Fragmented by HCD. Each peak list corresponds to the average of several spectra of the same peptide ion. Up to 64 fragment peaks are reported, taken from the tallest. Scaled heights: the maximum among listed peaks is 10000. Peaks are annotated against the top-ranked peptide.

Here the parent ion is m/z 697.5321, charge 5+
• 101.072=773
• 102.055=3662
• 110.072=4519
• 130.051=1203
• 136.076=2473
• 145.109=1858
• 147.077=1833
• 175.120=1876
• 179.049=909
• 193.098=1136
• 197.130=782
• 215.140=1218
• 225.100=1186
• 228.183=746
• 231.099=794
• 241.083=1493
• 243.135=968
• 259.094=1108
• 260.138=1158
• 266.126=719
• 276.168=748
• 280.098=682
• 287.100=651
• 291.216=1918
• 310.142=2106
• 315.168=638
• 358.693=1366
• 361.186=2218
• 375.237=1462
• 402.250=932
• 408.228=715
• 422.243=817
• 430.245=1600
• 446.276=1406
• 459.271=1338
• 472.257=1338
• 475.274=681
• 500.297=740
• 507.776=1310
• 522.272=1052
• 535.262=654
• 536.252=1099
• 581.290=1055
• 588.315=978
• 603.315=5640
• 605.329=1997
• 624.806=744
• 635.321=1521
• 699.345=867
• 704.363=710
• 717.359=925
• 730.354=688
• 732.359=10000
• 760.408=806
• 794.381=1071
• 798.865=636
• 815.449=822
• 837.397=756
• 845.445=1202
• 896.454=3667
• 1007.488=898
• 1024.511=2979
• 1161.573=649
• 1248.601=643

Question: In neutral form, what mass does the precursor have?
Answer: A neutral mass of 3482.624 Da follows from (m/z − 1.00728) × 5.

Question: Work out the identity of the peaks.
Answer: 175.120 y(1) +R; 276.168 y(2) +T; 375.237 y(3) +V; 605.329 y(5) +TE; 896.454 y(7) +YQ; 1024.511 y(8) +Q; 1161.573 y(9) +H; 581.290 y(9) 2+; 1248.601 y(10) +S; 624.806 y(10) 2+; 794.381 y(19) 3+; 837.397 y(20) 3+ +E; 260.138 b(1) +[iTRAQ4plex]-D; 361.186 b(2) +T; 603.315 b(4) +LE; 732.359 b(5) +E; 845.445 b(6) +I; 1007.488 y(8)-NH3; 446.276 a(3); 704.363 a(5); 197.130 internal TL-H2O; 215.140 internal TL; 225.100 internal SH; 231.099 internal TE; 241.083 internal EE-H2O; 243.135 internal LE; 259.094 internal EE; 266.126 internal HQ; 402.250 internal EK[iTRAQ4plex]; 459.271 internal GEK[iTRAQ4plex]; 588.315 internal EGEK[iTRAQ4plex]; 101.072 immonium Q; 102.055 immonium E; 110.072 immonium H; 136.076 immonium Y; 145.109 intact tag

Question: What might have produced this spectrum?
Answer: [iTRAQ4plex]-DTLEEIEEGEK[iTRAQ4plex]PTESMESHQYQTEVTR (confidence 99%)

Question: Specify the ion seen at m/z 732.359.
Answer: m/z 732.359 is due to b(5), that is, the first 5 residues (DTLEE), charge 1+.

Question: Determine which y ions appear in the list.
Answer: y1, y2, y3, y5, y7, y8, y9, y10, y19 and y20.

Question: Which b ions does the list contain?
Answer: b1, b2, b4, b5 and b6.